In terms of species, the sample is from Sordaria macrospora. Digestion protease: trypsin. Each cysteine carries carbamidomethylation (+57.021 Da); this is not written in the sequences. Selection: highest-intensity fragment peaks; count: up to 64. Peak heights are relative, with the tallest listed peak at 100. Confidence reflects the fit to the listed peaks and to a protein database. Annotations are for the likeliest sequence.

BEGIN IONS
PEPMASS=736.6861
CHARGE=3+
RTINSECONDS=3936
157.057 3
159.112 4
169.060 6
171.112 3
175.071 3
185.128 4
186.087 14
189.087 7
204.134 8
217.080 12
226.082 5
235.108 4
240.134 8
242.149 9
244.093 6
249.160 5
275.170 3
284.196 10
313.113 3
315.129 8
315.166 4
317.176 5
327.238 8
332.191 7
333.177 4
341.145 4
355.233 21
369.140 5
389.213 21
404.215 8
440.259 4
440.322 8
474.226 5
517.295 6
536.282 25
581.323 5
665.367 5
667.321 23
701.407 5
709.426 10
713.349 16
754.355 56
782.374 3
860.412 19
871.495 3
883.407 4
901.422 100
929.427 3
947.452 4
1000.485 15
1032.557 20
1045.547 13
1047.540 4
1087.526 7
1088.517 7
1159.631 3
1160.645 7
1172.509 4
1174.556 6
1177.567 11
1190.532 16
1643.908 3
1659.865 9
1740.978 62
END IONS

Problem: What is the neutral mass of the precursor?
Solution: Neutral mass = 3 × (m/z − 1.00728) = 2207.036 Da.

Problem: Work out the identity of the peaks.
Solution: 275.170 (y3 +GAK), 332.191 (y4 +G), 389.213 (y5 +G), 536.282 (y6 +F), 667.321 (y7 +M), 754.355 (y8 +S), 901.422 (y9 +F), 1000.485 (y10 +V), 1087.526 (y11 +S), 1174.556 (y12 +S), 217.080 (b2 +SE), 474.226 (b4 +EK), 713.349 (b7 +PAA), 860.412 (b8 +F), 947.452 (b9 +S), 315.166 (y4-NH3), 883.407 (y9-H2O), 929.427 (b9-H2O), 1190.532 (b12-H2O), 189.087 (a2), 175.071 (int SS), 235.108 (int FS), 240.134 (int PAA)

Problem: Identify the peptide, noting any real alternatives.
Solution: SEEKPAAFSSSSVFSMFGGGAK
Match probability: 90%
Apparently also in the isolation window: ANEAYWADKISQEALLAEGK (3+), giving 186.087 (b2), 204.134 (y2), 315.129 (b3), 333.177 (y3), 404.215 (y4), 517.295 (y5), 1045.547 (y10)